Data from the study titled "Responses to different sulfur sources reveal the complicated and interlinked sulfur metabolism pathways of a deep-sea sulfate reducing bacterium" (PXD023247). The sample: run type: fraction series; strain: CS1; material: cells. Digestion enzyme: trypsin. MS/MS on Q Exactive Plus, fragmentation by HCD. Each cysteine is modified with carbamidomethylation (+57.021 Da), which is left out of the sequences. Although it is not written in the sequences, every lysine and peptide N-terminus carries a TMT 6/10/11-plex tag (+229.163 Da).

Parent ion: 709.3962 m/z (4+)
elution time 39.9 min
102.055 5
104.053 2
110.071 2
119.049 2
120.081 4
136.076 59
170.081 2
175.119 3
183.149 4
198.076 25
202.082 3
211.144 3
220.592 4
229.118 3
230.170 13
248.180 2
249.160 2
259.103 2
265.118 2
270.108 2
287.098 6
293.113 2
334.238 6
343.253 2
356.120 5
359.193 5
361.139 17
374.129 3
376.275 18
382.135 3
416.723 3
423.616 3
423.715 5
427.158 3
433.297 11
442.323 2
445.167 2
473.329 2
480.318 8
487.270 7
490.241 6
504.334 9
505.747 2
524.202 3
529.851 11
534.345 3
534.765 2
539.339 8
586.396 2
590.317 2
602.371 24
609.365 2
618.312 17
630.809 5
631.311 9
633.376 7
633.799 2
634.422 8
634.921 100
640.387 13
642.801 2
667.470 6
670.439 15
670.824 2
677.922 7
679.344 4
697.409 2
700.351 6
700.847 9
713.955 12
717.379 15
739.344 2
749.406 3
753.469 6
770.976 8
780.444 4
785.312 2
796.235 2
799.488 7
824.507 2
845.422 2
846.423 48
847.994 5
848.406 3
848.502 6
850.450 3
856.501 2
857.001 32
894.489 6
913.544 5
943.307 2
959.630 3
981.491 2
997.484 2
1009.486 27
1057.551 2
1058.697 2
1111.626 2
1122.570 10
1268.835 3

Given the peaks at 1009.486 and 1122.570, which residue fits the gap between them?
The distance between the peaks is 113.084, which fits the residue mass of leucine or isoleucine (L/I), 113.084.

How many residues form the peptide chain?
Residues: 19.

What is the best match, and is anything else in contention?
EQMVEYLN[Deamidated]GNSAPIVKPEK (0.98)

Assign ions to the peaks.
634.921 (y7++); 136.076 (Y immonium); 846.423 (b5); 857.001 (y12++); 1009.486 (b6); 602.371 (y3); 376.275 (y1); 618.312 (b3); 670.439 (y8++); 717.379 (b4); 230.170 (cleaved tag); 713.955 (y9++); 529.851 (y5++); 1122.570 (b7); 480.318 (y4++); 770.976 (y10++); 799.488 (y11++); 487.270 (b2); 848.502 (y12-H2O++ iso1); 287.098 (internal-N[Deamidated]GN); 700.351 (b4-NH3); 667.470 (internal-PIVK); 913.544 (y13++); 847.994 (y12-H2O++); 102.055 (E immonium); 183.149 (internal-PI-CO); 202.082 (internal-NS); 211.144 (internal-PI); 1268.835 (y7); 229.118 (internal-VE); 423.616 (y7+++); 959.630 (y4); 374.129 (internal-N[Deamidated]GNS); 293.113 (internal-EY); 586.396 (y6++); 1058.697 (y5); 104.053 (M immonium); 981.491 (a6); 609.365 (y13+++); 590.317 (a3); 265.118 (internal-EY-CO); 259.103 (internal-GNS)

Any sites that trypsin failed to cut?
Zero missed sites.

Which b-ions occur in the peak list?
b2, b3, b4, b5, b6 and b7.

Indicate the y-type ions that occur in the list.
y1, y3, y4, y5, y6, y7, y8, y9, y10, y11, y12 and y13.

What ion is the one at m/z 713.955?
The signal at m/z 713.955 corresponds to y9++, namely the last 9 residues (SAPIVKPEK), charge 2+.